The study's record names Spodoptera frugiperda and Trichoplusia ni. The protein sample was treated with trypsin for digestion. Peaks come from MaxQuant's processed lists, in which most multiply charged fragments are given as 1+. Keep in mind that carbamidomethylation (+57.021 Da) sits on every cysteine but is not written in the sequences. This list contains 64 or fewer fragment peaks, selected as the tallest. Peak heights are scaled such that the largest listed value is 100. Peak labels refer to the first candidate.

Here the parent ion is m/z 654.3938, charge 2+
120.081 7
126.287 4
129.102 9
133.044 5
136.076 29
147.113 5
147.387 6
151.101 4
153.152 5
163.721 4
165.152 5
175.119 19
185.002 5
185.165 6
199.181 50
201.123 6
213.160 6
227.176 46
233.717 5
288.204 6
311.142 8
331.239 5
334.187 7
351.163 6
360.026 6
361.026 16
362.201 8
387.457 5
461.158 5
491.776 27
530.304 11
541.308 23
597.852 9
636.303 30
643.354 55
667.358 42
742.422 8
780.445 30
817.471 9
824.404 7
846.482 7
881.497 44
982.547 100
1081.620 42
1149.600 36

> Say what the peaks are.
175.119 (y1), 288.204 (y2), 530.304 (y4), 667.358 (y5), 334.187 (y5^2+), 780.445 (y6), 881.497 (y7), 982.547 (y8), 491.776 (y8^2+), 1081.620 (y9), 541.308 (y9^2+), 597.852 (y10^2+), 227.176 (b2), 199.181 (a2), 185.165 (internal LV-28), 201.123 (internal VT), 213.160 (internal LV)

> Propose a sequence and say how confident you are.
LLVTTLHQNLR
How sure: secure, 99%

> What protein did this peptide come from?
Interleukin enhancer-binding factor 2 homolog isoform X1 (LOC113505581, A0A7E5WVH9, Trichoplusia ni), residues 181 to 191.

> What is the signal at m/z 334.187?
m/z 334.187 is due to y5^2+, that is, the last 5 residues (HQNLR), charge 2+.